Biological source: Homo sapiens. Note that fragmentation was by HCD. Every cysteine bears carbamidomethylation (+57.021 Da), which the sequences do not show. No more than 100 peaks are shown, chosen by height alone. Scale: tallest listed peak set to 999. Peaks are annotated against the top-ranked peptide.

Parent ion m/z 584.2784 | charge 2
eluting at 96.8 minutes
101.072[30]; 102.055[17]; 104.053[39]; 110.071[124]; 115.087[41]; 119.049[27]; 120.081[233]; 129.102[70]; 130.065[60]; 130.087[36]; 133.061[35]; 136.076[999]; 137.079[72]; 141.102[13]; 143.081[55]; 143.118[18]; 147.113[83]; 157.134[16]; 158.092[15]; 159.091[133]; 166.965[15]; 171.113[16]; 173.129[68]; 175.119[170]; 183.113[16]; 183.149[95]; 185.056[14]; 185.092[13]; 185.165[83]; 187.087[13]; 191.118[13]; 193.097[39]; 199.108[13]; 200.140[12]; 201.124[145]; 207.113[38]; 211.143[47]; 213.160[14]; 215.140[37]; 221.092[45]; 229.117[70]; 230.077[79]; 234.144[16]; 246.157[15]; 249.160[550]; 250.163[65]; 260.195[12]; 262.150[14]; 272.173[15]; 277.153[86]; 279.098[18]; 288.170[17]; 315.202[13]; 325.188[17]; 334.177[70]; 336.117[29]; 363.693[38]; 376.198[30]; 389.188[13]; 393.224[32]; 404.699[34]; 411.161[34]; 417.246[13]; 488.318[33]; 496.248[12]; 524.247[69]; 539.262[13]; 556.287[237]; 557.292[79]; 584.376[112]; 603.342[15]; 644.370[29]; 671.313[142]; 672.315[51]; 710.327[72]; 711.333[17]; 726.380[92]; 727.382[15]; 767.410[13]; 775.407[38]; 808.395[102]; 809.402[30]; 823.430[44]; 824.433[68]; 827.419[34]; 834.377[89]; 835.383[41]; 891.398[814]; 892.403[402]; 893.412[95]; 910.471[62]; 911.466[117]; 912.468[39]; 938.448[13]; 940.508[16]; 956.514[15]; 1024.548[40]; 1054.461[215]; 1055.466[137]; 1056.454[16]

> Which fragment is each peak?
120.081 F immonium; 136.076 Y immonium; 137.079 Y immonium isotope; 158.092 y1-NH3; 175.119 y1; 193.097 int YG-CO; 221.092 int YG; 246.157 y2; 249.160 a2; 250.163 a2 isotope; 277.153 b2; 279.098 int YD; 334.177 b3; 336.117 int GYD; 376.198 y3-NH3; 393.224 y3; 539.262 y4-NH3; 556.287 y4; 557.292 y4 isotope; 671.313 y5; 672.315 y5 isotope; 834.377 y6; 835.383 y6 isotope; 891.398 y7; 892.403 y7 isotope; 893.412 y7 2nd isotope; 1054.461 y8; 1055.466 y8 isotope

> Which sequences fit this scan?
LYGYDYFAR
Assignment confidence: 99%

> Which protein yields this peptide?
Serine hydrolase BPHL (BPHL, Q86WA6), residues 196 to 204.